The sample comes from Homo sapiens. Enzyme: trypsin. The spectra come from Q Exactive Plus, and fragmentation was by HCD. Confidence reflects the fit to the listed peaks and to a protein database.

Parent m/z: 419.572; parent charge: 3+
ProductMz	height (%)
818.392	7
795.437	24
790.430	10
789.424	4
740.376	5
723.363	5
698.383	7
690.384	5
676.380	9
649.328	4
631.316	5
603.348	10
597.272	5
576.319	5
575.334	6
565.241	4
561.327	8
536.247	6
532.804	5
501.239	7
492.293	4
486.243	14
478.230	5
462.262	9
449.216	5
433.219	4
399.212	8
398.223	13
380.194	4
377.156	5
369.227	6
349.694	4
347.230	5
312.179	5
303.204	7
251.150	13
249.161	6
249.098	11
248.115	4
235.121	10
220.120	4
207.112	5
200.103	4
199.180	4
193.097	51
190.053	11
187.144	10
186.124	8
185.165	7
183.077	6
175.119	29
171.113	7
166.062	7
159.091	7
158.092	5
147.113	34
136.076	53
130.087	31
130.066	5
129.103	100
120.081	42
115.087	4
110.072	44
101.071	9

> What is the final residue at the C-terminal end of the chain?
That is lysine (K).

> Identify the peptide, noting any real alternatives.
GYIKPHVDSIK
Match confidence: 0.99

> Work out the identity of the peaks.
110.072 imm. H, 129.103 y(1)-H2O, 130.087 y(1)-NH3, 136.076 imm. Y, 147.113 y(1), 193.097 a(2), 347.230 y(3), 349.694 y(6)²⁺, 398.223 b(7)²⁺, 449.216 internal-PHVD, 462.262 y(4), 536.247 internal-PHVDS, 561.327 y(5), 649.328 internal-PHVDSI, 698.383 y(6), 795.437 b(7)